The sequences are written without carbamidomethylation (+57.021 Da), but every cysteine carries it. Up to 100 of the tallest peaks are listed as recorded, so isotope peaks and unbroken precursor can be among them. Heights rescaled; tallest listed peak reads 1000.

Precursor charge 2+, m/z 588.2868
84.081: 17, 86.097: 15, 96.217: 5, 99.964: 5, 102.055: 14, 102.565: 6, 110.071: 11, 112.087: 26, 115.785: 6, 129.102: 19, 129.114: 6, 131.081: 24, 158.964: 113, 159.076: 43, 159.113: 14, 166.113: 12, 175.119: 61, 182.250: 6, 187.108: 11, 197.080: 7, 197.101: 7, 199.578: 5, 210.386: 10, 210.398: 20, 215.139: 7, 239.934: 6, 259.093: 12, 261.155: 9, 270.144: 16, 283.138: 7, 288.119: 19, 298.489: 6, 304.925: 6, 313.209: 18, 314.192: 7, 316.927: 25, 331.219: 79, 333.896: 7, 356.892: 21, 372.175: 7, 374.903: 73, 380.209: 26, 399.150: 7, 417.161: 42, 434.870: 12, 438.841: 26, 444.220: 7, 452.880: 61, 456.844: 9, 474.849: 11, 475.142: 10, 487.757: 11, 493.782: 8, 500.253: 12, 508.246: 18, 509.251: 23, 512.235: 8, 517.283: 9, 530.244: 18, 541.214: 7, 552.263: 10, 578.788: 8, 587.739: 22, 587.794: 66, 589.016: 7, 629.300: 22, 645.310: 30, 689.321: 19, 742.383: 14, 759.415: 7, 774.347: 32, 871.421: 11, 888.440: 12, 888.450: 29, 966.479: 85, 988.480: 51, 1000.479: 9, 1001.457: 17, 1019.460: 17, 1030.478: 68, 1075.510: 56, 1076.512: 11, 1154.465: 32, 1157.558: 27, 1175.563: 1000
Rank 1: SAEEIEADRR (confidence 99%)
Mods: none
Theoretical neutral mass: 1174.5578 Da
Precursor mass error: +1.0 ppm
Share of listed intensity explained: 56%
Protein: Uncharacterized protein (NCAV_0977, A0A2K5ARC7)
Location: 153-162
Taxon: Candidatus Nitrosocaldus
Observed mass: 1174.559 Da
Assignments:
175.119	y1 +R
331.219	y2 +R
517.283	y4 +AD
759.415	y6 +IE
380.209	y6++
888.450	y7 +E
509.251	y8++ +E
159.076	b2 +SA
288.119	b3 +E
417.161	b4 +E
530.244	b5 +I
1001.457	b9
313.209	y2-H2O
314.192	y2-NH3
500.253	y4-NH3
629.300	y5-NH3
742.383	y6-NH3
871.421	y7-NH3
399.150	b4-H2O
512.235	b5-H2O
131.081	a2
1175.563	precursor
86.097	imm L/I
102.055	imm E
112.087	imm R-NH3
129.114	imm R

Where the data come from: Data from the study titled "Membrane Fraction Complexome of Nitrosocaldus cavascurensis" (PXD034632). The sample under study is from Candidatus Nitrosocaldus cavascurensis. Recorded for this sample: material: cell membrane fraction; medium: freshwater medium with 1 mM ammonium chloride and 1 mM pyruvate; setting: bioreactor batch culture at 68 °C, pH 7.0; extract: n-dodecyl-beta-D-maltoside solubilized membrane proteins, blue-native PAGE gel bands. The proteins had been digested by trypsin. For these measurements the instrument was Q Exactive HF. Fragments with a clear isotope pattern were recalculated as singly charged ions.